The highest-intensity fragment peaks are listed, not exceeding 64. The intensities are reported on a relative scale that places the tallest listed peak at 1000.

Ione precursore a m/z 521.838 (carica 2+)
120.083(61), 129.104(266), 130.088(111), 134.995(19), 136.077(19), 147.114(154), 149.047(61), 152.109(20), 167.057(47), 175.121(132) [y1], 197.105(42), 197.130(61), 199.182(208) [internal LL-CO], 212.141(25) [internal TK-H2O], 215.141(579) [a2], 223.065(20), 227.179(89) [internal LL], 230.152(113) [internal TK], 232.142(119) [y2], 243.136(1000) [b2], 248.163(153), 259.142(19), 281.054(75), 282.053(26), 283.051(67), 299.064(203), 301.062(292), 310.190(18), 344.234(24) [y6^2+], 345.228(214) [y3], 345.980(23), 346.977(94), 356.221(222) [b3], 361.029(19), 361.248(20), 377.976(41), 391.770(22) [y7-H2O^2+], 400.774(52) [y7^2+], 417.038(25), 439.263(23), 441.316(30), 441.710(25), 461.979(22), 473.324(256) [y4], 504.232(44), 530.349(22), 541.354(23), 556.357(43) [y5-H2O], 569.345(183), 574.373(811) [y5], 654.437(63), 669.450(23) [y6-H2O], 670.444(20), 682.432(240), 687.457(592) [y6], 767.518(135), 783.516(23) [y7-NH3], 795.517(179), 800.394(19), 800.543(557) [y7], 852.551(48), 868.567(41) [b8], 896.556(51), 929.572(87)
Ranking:
1) LELLTKLGR (near certain, 99%)
PTMs: none; Calculated monoisotopic mass: 1041.6546 Da; Share of listed intensity explained: 62%; Bond coverage: 7 of 8; Organism: Homo sapiens; Order not shown by the fragments: L1-E2

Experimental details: Species: Homo sapiens. Frag. method: HCD.